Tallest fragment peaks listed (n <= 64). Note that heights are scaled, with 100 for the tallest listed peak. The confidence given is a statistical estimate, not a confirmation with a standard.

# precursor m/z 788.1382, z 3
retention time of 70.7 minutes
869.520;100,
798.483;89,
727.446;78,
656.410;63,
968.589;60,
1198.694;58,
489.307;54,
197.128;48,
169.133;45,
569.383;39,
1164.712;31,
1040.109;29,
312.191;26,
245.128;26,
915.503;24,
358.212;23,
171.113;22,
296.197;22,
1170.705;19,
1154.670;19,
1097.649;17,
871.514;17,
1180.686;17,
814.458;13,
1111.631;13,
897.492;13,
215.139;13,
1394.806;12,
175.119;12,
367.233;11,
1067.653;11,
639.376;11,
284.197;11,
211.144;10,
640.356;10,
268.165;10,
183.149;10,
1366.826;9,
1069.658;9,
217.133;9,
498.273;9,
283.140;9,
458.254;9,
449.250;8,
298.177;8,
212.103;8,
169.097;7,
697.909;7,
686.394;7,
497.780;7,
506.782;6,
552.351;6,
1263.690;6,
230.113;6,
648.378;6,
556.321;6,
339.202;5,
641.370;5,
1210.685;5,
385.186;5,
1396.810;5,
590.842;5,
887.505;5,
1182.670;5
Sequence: GLLPVARVYGATPVVAAASPLLAR (confidence 0.99)
Mods: none
Chemical formula: C109H184N30O28
Calculated mass: 2361.3896 Da
Error: +1.3 ppm
Cleavages seen: 12 of 23
Protein match: Larval cuticle protein A2B (HERILL_LOCUS7067, A0A7R8UNM4)
Precursor neutral mass: 2361.393 Da
Residues whose order the peaks leave open: G1-L2, P4-A11, P20-A23
Peak labels: 169.133: int PV-CO, 171.113: b(2)+, 175.119: y(1)+, 183.149: int LP-CO, 197.128: int PV, 211.144: int LP, 212.103: int GAT-H2O, 230.113: int GAT, 268.165: int PVA, 284.197: b(3)+, 296.197: int PVV, 298.177: int TPV, 367.233: int PVVA, 552.351: y(5)-NH3+, 569.383: y(5)+, 590.842: b(12)-H2O++, 648.378: b(13)++, 656.410: y(6)+, 686.394: int PVARVY, 697.909: b(14)++, 727.446: y(7)+, 798.483: y(8)+, 869.520: y(9)+, 968.589: y(10)+, 1040.109: y(21)++, 1067.653: y(11)+, 1069.658: a(11)+, 1097.649: b(11)+, 1164.712: y(12)+, 1170.705: a(12)+, 1180.686: b(12)-H2O+, 1198.694: b(12)+, 1366.826: a(14)+, 1394.806: b(14)+

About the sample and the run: The sample was prepared from Hermetia illucens. Recorded for this sample: material: whole larvae; time: fifth-instar larvae, 24 h after challenge; treatment: untreated control; extract: 8 M urea lysate, ultrafiltration filtrate (peptides). Note that the peptides were measured with no protease digestion. Spectra were acquired by HCD fragmentation; the instrument was Q Exactive HF-X.